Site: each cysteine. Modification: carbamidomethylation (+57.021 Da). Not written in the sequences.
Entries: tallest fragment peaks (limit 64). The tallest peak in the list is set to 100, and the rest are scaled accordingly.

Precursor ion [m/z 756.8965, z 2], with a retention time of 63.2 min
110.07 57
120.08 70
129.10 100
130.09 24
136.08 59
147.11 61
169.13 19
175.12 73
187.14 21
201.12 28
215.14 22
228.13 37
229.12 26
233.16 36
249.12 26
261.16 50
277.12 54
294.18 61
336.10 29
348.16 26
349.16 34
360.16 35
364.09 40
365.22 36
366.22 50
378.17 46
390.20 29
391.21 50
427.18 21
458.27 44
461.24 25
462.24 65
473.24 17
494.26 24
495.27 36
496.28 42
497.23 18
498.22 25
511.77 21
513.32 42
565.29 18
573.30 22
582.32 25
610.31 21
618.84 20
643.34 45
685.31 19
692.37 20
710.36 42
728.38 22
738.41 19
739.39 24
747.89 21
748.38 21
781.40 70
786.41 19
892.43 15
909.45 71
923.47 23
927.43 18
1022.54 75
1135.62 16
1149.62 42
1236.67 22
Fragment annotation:
175.12	y(1) +R
458.27	y(4) +SPV
573.30	y(5) +D
710.36	y(6) +H
781.40	y(7) +A
391.21	y(7)++
909.45	y(8) +Q
1022.54	y(9) +L
511.77	y(9)++
1135.62	y(10) +I
1236.67	y(11) +T
618.84	y(11)++
277.12	b(2) +FE
378.17	b(3) +T
892.43	y(8)-NH3
360.16	b(3)-H2O
473.24	b(4)-H2O
786.41	b(7)-NH3
923.47	b(8)-NH3
249.12	a(2)
747.89	precursor-H2O++
748.38	precursor-NH3++
187.14	TI-CO internal
215.14	TI internal
110.07	immonium H
120.08	immonium F
Candidate peptides:
1) FETILQAHDSPVR [0.99]
Mods: none
Formula: C67H105N19O21
Mass error: +3.4 ppm
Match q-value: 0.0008
Protein match: pre-mRNA 3' end processing protein WDR33 (WDR33, Q9C0J8)
Protein positions: 153-165
Taxon: Homo sapiens
Observed mass: 1511.778 Da
Order taken from the database: F1-E2, S10-V12

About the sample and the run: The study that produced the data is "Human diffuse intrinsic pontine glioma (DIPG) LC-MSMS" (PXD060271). The sample derives from Homo sapiens. Sample details: material: cells; extract: anti-Flag immunoprecipitation. The digesting enzyme was trypsin. Tandem mass spectra were obtained on Q Exactive HF by means of HCD fragmentation.